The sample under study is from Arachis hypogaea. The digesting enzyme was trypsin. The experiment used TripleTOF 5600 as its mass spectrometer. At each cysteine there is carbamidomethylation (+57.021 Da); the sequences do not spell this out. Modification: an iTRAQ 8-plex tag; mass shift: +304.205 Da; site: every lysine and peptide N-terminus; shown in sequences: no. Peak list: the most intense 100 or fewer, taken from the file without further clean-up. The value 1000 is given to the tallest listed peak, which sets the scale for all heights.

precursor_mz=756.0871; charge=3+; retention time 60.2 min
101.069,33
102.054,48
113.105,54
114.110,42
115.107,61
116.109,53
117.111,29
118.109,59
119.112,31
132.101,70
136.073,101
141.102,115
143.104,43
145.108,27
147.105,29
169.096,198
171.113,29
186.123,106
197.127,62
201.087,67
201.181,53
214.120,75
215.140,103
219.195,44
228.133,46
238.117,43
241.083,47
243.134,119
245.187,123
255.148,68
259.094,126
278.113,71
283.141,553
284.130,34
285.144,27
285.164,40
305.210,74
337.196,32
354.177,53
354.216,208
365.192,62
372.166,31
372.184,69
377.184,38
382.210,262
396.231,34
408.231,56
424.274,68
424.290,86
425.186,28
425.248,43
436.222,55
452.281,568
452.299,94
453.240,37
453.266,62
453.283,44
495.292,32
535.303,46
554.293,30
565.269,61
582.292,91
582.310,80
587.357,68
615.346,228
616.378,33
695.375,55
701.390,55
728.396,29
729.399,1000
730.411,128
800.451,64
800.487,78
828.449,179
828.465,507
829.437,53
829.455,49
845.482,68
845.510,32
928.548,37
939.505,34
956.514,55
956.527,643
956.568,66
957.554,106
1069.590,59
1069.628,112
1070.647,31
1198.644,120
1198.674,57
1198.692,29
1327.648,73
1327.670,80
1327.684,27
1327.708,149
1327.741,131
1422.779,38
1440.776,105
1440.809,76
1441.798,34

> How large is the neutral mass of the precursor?
2265.239 Da, calculated as (m/z − 1.00728) × 3.

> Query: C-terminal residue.
Leucine or isoleucine, symbol L/I.

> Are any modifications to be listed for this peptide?
No.

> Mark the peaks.
- Imm-E, 102.054
- reporter ion, 113.105
- reporter ion, 114.110
- reporter ion, 115.107
- reporter ion, 116.109
- reporter ion, 117.111
- reporter ion, 118.109
- reporter ion, 119.112
- y1, 132.101
- Imm-Y, 136.073
- y2, 245.187
- int(PAN), 283.141
- int(YNV), 377.184
- int(PANV), 382.210
- a1, 424.290
- b1, 452.281
- int(PANVAE), 582.292
- a2, 587.357
- b2, 615.346
- a3, 701.390
- b3, 729.399
- b4, 828.449
- b4 M+1, 829.455
- b5-NH3, 939.505
- b5, 956.514
- b6, 1069.590
- b7, 1198.644
- b8, 1327.684
- b9-H2O, 1422.779
- b9, 1440.776

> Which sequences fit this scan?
{"FYNVQIEELPANVAELL": 0.99}